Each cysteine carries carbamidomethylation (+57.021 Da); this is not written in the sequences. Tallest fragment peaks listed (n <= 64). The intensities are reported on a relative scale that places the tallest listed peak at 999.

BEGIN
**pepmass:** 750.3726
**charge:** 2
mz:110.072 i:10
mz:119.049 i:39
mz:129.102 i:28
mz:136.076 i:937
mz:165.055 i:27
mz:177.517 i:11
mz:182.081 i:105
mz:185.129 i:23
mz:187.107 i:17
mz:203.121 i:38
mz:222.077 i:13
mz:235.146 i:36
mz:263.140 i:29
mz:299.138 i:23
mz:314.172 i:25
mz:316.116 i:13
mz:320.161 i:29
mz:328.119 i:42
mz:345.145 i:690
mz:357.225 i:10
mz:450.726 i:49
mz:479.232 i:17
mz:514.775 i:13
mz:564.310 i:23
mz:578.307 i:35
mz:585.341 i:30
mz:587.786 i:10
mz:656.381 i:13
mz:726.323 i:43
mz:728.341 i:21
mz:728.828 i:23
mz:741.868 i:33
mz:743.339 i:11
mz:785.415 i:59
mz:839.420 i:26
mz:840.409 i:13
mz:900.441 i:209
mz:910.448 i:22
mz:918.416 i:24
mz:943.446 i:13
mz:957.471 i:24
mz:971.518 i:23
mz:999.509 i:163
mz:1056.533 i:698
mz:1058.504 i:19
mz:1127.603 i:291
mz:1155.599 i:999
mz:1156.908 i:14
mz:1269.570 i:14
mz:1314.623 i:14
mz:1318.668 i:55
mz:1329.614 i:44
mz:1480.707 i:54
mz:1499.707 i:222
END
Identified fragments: y1 +Y = 182.081, y2 +Y = 345.145, b3 +ISR = 357.225, b5 +VE = 585.341, b6 +A = 656.381, b7 +E = 785.415, b8 +D = 900.441, b8++ = 450.726, b9 +V = 999.509, b10 +G = 1056.533, b11 +V = 1155.599, b11++ = 578.307, b12 +Y = 1318.668, a9 = 971.518, a11 = 1127.603, prec-NH3++ = 741.868, internal VY-CO = 235.146, internal VY = 263.140, internal AED = 316.116, internal GVY = 320.161, imm. Y = 136.076
Peptide matches:
1) ISRVEAEDVGVYY [confident, 99%]
Theoretical neutral mass: 1498.7304 Da | Mass error: +0.2 ppm | Share of listed intensity explained: 82% | Backbone bonds with an ion: 9 of 12 | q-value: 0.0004 | Precursor neutral mass: 1498.731 Da | Cleavage: one end was not made by the enzyme

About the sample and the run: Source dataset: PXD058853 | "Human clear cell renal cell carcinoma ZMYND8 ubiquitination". Origin (species): Homo sapiens. Protease used: trypsin. Note that the instrument was LTQ Orbitrap Elite. Where isotope peaks gave a fragment's charge, it was converted to its singly charged m/z.